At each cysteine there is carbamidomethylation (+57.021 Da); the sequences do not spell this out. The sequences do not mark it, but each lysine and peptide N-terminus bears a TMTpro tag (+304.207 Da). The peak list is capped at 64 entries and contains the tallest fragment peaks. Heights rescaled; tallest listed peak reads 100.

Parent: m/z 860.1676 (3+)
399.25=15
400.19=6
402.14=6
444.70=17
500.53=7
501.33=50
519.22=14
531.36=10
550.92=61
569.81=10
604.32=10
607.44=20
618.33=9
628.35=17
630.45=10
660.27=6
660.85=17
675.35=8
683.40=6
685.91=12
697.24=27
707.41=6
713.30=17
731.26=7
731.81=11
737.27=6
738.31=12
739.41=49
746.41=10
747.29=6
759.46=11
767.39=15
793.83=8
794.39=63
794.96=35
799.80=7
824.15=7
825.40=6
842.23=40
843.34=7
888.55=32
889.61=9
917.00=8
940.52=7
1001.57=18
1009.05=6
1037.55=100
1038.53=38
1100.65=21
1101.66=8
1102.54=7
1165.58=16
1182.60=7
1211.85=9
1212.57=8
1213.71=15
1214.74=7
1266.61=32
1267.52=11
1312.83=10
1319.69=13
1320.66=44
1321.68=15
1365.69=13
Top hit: ILVEELVLVTQPGHALASGTAR (confidence 99%)
Modified residues: only the fixed ones | Precursor mass error: -0.2 ppm | Explained intensity: 51% | Bonds covered: 14 of 21 | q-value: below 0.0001 | Neutral mass: 2577.481 Da | Order not fixed by the main ion series: I1-L2, G13-H14, A17-R22
Matched peaks: 444.70 b5 2+, 501.33 b6 2+, 519.22 y11 2+, 531.36 b2, 550.92 b7 2+, 607.44 y18 3+ or b8 2+, 630.45 b3, 675.35 y7, 707.41 b10 2+, 746.41 y8, 747.29 y8 isotope, 759.46 b4, 888.55 b5, 889.61 b5 isotope, 917.00 b14 2+, 940.52 y10, 1001.57 b6, 1009.05 b16 2+, 1037.55 y11, 1038.53 y11 isotope, 1100.65 b7, 1101.66 b7 isotope, 1165.58 y12, 1213.71 b8, 1214.74 b8 isotope, 1266.61 y13, 1267.52 y13 isotope, 1312.83 b9, 1365.69 y14

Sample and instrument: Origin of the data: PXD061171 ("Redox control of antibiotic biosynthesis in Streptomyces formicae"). The specimen is from Streptomyces formicae. Conditions of this sample: material: whole-cell biomass; medium: SFM agar; time: 5 days growth. Proteins were digested with trypsin. MS2 spectra: CID, acquired on Orbitrap Eclipse. Expect fragment mass errors of up to 0.5 m/z.